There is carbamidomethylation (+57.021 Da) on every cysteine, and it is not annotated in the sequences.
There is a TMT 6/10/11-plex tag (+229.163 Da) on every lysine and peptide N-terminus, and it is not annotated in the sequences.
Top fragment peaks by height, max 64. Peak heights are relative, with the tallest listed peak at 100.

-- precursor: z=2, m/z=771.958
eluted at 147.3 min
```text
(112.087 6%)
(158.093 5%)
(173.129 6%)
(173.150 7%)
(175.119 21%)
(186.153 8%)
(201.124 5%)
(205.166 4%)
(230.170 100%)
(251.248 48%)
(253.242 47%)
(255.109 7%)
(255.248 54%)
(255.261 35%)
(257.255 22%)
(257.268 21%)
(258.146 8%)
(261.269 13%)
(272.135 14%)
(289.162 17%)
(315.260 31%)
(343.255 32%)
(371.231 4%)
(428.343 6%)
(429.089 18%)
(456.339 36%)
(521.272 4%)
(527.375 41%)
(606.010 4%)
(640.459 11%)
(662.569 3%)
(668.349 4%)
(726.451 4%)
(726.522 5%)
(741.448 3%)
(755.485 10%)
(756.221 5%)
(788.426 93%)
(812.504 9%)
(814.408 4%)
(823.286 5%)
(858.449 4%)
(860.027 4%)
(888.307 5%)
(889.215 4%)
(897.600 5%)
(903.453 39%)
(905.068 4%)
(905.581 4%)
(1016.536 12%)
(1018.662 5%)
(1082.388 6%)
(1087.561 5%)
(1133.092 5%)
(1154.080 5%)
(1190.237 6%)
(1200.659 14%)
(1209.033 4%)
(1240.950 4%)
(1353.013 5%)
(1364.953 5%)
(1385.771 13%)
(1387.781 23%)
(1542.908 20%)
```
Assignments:
175.119,y1
289.162,y2
788.426,y7
903.453,y8
1016.536,y9
1200.659,y11
343.255,b1
456.339,b2
527.375,b3
640.459,b4
755.485,b5
812.504,b6
158.093,y1-NH3
272.135,y2-NH3
315.260,a1
428.343,a2
1542.908,parent
173.129,LS-CO internal
201.124,LS internal
258.146,GLS internal
371.231,GLSL internal
112.087,immonium R-NH3
230.170,whole tag
Possible sequences: {"ILAIN(+0.98)GLSLENR": 0.99}
PTMs: deamidation on N5
Theoretical neutral mass: 1541.8980 Da
Intensity explained: 55%
Bonds covered: 8 of 11
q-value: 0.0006
Source protein: Synaptojanin-2-binding protein (A0A3Q2GMA3)
Protein positions: 65-76
Neutral mass: 1541.901 Da

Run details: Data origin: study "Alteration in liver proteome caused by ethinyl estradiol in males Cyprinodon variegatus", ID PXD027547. Sample: Cyprinodon variegatus. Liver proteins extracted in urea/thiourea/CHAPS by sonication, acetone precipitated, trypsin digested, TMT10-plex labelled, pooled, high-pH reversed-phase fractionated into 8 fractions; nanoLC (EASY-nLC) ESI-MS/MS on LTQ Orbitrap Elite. Experimental condition: run type: fraction series; material: liver; sex: male; TMT mix: 5 ethinyl estradiol 100 ng/L pools and 5 solvent control (DMSO) pools; time: 7 days exposure. Protease used: trypsin. Tandem mass spectra were obtained on LTQ Orbitrap Elite.